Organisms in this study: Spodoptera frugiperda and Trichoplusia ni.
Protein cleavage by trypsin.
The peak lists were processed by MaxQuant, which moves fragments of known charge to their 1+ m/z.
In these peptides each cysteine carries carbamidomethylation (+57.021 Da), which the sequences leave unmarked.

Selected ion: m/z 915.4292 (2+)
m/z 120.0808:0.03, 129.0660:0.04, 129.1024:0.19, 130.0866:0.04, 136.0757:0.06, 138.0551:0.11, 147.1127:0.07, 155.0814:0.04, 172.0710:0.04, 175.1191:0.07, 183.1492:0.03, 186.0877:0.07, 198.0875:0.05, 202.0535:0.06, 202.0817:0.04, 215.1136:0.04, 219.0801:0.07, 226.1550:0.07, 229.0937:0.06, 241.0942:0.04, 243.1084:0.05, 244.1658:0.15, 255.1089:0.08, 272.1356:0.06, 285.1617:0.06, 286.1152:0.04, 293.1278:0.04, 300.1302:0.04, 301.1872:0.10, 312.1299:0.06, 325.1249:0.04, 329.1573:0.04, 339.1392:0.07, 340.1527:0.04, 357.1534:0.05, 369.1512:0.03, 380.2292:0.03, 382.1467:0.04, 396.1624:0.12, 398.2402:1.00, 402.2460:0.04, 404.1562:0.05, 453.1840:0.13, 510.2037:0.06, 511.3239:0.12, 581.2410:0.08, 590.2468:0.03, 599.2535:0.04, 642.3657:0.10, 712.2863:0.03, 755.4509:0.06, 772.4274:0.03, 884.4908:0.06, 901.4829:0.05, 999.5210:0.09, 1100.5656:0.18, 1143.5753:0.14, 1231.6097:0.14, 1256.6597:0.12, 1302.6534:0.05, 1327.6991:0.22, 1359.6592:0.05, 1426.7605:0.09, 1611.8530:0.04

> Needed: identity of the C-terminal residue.
It is lysine (K).

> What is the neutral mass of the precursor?
From (m/z − 1.00728) × 2 we get 1828.844 Da.

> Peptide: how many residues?
21 residues long.

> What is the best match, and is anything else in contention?
GAGGGGGGGAMTDEIMLPGPK
Est. probability: 0.99

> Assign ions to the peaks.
[(398.2402, "y4"), (129.1024, "y1-H2O"), (1100.5656, "y10"), (244.1658, "y2"), (1231.6097, "y11"), (453.1840, "b8-H2O"), (511.3239, "y5"), (396.1624, "b7-H2O"), (301.1872, "y3"), (642.3657, "y6"), (999.5210, "y9"), (581.2410, "b10-H2O"), (226.1550, "y2-H2O"), (339.1392, "b6-H2O"), (147.1127, "y1"), (186.0877, "b3"), (272.1356, "a5"), (510.2037, "b9-H2O"), (755.4509, "y7"), (884.4908, "y8"), (229.0937, "internal GGGG"), (357.1534, "b6"), (1302.6534, "y12"), (243.1084, "b4"), (1359.6592, "y13"), (300.1302, "b5"), (599.2535, "b10"), (155.0814, "internal PG"), (130.0866, "y1-NH3"), (129.0660, "b2"), (215.1136, "a4"), (172.0710, "internal GGG"), (329.1573, "a6"), (380.2292, "y4-H2O"), (712.2863, "b11-H2O")]

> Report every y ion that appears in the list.
y1, y2, y3, y4, y5, y6, y7, y8, y9, y10, y11, y12 and y13.

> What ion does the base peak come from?
m/z 398.2402: y4, the last 4 residues (PGPK), charge 1+.

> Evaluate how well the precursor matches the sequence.
The expected m/z is 915.4297, making the error -0.5 ppm.